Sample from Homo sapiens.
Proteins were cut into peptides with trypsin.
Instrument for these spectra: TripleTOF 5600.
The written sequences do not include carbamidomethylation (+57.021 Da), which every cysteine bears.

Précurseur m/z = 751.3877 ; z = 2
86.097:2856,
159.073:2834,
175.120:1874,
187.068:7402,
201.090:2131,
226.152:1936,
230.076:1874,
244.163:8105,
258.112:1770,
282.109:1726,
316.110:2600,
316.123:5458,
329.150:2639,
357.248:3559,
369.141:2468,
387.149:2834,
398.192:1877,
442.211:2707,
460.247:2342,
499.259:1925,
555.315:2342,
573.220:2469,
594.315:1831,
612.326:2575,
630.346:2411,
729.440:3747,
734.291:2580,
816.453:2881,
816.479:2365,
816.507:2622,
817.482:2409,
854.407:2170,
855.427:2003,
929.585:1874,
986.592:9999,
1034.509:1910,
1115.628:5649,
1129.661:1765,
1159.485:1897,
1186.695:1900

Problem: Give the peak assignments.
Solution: y10 at 986.592 | y2 at 244.163 | b2 at 187.068 | y11 at 1115.628 | y7 at 729.440 | y3 at 357.248 | imm(L/I) at 86.097 | a2 at 159.073 | b4 at 387.149 | b3 at 316.110 | b6 at 573.220 | b4-18 at 369.141 | y8 13C at 817.482 | y8 at 816.479 | y2-18 at 226.152 | y9 at 929.585

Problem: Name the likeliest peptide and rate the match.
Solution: DAEAEGLSGTTLLPK, probability 99%

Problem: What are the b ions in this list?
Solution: b2, b3, b4 and b6.

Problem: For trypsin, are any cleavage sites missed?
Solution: None present.

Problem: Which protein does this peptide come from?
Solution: Prenylated Rab acceptor protein 1 (RABAC1, Q9UI14), residues 10 to 24.

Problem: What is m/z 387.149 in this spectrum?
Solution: m/z 387.149: b4, the first 4 residues (DAEA), charge 1+.